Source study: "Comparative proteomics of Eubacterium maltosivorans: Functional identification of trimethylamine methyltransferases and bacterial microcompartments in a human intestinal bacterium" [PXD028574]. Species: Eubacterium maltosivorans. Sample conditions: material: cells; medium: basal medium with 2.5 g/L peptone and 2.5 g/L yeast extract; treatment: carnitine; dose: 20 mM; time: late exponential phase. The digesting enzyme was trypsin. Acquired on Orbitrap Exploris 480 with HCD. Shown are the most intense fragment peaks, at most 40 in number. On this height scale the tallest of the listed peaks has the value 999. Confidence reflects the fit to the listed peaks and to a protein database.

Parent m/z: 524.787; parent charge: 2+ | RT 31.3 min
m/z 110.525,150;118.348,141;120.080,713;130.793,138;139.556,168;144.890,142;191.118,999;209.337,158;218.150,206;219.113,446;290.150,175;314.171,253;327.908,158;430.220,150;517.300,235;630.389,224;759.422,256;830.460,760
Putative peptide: AFAEILADAK, probability 99%
PTMs: none | Calculated mass: 1047.5601 Da | Bond coverage: 5 of 9 | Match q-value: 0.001 | Taxon: Eubacterium maltosivorans | Specificity: one end was not made by the enzyme | Order taken from the database: A1-F2, L6-D8, A9-K10
Fragment annotation:
- 218.150: y2
- 517.300: y5
- 630.389: y6
- 759.422: y7
- 830.460: y8
- 219.113: b2
- 290.150: b3
- 191.118: a2
- 314.171: AEI internal
- 120.080: imm(F)